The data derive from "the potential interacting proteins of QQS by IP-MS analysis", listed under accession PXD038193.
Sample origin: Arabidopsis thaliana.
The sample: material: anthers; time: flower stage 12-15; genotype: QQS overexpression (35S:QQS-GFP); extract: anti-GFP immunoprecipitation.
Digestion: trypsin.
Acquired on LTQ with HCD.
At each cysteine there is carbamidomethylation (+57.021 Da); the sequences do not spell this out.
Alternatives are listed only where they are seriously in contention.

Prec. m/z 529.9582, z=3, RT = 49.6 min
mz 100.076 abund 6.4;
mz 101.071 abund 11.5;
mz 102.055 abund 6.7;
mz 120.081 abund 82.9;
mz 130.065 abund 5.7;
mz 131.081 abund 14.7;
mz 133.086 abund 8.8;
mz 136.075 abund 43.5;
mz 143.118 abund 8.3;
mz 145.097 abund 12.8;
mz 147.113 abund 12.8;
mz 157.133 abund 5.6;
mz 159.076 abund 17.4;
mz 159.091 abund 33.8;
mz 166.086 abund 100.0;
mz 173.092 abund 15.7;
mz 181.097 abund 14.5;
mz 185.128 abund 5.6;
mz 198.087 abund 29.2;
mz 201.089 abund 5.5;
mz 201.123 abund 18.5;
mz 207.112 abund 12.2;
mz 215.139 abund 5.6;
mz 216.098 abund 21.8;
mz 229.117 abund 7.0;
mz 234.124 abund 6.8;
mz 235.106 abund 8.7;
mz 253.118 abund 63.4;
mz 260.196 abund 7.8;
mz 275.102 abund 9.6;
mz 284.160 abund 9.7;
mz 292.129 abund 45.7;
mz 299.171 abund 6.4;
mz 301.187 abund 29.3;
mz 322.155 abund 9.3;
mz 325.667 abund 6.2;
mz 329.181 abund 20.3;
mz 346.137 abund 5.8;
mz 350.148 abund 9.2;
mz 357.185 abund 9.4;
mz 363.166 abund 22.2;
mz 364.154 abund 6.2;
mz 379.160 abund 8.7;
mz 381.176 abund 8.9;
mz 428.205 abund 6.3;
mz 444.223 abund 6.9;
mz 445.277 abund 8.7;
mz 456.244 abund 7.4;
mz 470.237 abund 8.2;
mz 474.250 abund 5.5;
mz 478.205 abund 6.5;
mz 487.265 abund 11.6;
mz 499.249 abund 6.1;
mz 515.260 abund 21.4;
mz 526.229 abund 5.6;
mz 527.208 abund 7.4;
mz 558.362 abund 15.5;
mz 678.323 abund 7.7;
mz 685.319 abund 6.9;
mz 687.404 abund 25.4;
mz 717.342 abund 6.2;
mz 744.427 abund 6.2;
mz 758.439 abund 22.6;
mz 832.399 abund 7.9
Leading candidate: ATSTLAGDLAEINAIK - 0.90
Mods: none
Chemical formula: C68H118N18O25
Precursor error: +0.8 ppm
Share of listed intensity explained: 14%
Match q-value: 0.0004
Precursor neutral mass: 1586.853 Da
Fragment assignments: 102.055 [immonium E]; 145.097 [a2]; 147.113 [y1]; 173.092 [b2]; 260.196 [y2]; 445.277 [y4]; 456.244 [b5-H2O]; 558.362 [y5]; 687.404 [y6]; 717.342 [b8]; 758.439 [y7]